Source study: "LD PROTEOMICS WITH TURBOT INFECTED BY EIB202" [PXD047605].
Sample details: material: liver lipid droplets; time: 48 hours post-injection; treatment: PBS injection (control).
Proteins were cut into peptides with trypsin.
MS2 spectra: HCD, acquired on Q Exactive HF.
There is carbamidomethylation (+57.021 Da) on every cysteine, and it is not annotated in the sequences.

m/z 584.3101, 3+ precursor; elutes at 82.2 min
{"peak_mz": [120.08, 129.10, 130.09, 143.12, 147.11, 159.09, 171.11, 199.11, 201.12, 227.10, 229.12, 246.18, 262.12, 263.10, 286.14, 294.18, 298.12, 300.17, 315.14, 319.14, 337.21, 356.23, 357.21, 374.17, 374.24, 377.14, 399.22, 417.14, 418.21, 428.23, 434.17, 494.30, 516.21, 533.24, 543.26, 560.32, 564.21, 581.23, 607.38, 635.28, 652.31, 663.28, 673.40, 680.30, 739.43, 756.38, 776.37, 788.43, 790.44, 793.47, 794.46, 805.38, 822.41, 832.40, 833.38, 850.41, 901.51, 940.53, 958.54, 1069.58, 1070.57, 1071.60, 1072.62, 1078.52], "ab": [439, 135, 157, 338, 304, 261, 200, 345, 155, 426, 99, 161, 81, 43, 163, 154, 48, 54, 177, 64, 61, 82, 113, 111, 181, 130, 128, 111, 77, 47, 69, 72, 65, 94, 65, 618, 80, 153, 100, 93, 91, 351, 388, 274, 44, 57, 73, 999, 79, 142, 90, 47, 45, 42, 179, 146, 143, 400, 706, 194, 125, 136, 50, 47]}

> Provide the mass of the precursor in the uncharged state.
1749.908 Da, the result of (m/z minus 1.00728) times 3.

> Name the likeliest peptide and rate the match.
FDNFGVLGLDLWQVK (confident, 99%)

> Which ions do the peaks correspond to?
147.11 y1, 246.18 y2, 374.24 y3, 560.32 y4, 673.40 y5, 337.21 y5^2+, 788.43 y6, 901.51 y7, 958.54 y8, 263.10 b2, 377.14 b3, 581.23 b5, 680.30 b6, 850.41 b8, 1078.52 b10, 129.10 y1-H2O, 130.09 y1-NH3, 356.23 y3-H2O, 357.21 y3-NH3, 940.53 y8-H2O, 564.21 b5-NH3, 663.28 b6-NH3, 776.37 b7-NH3, 832.40 b8-H2O, 833.38 b8-NH3, 652.31 a6, 822.41 a8, 143.12 internal LG-CO, 171.11 internal LG, 201.12 internal LD-CO, 229.12 internal LD, 262.12 internal NF, 286.14 internal GLD, 300.17 internal LW, 315.14 internal WQ, 319.14 internal NFG, 399.22 internal LGLD, 418.21 internal NFGV, 428.23 internal LWQ, 434.17 internal DNFG, 120.08 Imm-F, 159.09 Imm-W